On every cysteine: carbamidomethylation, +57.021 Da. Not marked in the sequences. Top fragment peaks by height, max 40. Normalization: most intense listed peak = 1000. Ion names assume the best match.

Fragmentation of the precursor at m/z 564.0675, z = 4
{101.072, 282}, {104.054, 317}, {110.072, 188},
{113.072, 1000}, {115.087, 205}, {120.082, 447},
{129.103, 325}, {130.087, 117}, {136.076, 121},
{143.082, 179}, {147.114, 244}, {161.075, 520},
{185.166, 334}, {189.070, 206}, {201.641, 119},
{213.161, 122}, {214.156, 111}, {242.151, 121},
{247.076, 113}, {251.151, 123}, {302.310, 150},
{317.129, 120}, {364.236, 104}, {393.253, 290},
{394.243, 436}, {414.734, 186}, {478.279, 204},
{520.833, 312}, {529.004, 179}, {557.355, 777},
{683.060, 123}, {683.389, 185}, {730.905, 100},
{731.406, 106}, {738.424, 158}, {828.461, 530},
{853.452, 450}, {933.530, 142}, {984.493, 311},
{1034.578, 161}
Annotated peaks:
101.072 → imm(Q)
104.054 → imm(M)
110.072 → imm(H)
129.103 → y1-H2O
130.087 → y1-NH3
147.114 → y1
161.075 → a2
189.070 → b2
317.129 → b3
364.236 → internal LLH
478.279 → y4
730.905 → y13(2+)
731.406 → y13(2+) iso1
933.530 → y8
1034.578 → y9
Sequence: GMQLLHINAQLTDALRPPHK
Conf.: high, 90%
Share of listed intensity explained: 31% | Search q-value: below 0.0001 | Source protein: Gamma-interferon-inducible lysosomal thiol reductase (IFI30, A6QPN6) | Protein's organism: Bos taurus | Neutral mass: 2252.241 Da | Order taken from the database: G1-M2, L4-I7, N8-L11, D13-R16, P17-H19

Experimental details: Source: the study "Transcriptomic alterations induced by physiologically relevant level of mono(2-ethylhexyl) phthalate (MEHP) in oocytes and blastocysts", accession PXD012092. The sample was obtained from Bos taurus. Sample details: material: in vitro matured oocytes (pool of 200). Proteolytic enzyme: trypsin. Measured on Q Exactive.